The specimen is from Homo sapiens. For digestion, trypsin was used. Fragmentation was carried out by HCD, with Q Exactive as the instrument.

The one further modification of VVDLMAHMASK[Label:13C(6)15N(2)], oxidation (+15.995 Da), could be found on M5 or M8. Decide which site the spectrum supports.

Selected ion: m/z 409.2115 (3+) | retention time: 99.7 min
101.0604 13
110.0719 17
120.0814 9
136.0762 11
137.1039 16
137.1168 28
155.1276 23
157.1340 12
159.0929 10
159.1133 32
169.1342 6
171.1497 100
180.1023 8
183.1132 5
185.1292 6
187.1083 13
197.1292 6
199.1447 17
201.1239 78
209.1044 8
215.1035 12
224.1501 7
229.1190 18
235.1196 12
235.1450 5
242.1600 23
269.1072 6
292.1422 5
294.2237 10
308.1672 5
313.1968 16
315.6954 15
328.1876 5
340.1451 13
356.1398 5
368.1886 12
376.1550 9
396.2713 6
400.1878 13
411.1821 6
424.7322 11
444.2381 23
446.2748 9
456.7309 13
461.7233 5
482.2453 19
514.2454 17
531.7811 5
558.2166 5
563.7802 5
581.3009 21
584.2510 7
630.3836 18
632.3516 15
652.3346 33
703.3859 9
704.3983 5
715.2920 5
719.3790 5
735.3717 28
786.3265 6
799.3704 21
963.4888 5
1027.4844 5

Ion evidence (y4 at 444.2381, y5 at 581.3009 and y6 at 652.3346) fits M5, not M8. The modification is assigned to M5: VVDLM[Oxidation]AHMASK[Label:13C(6)15N(2)].

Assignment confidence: confident
Marked peaks:
ion	m/z
imm(H)	110.0719
y1-H2O	137.1168
y1	155.1276
a2	171.1497
b2	199.1447
y2-H2O	224.1501
y2	242.1600
y3	313.1968
int(VDL)	328.1876
int(AHM)	340.1451
int(M[Oxidation]AH)	356.1398
y7-CH4SO(2+)	368.1886
int(DLM[Oxidation])	376.1550
y7(2+)	400.1878
int(AHMA)	411.1821
y8-CH4SO(2+)	424.7322
y4	444.2381
y8(2+)	456.7309
y9-CH4SO(2+)	482.2453
y9(2+)	514.2454
y10-CH4SO(2+)	531.7811
y10(2+)	563.7802
y5	581.3009
y6	652.3346
y7-CH4SO	735.3717
y7	799.3704
y9-CH4SO	963.4888
y9	1027.4844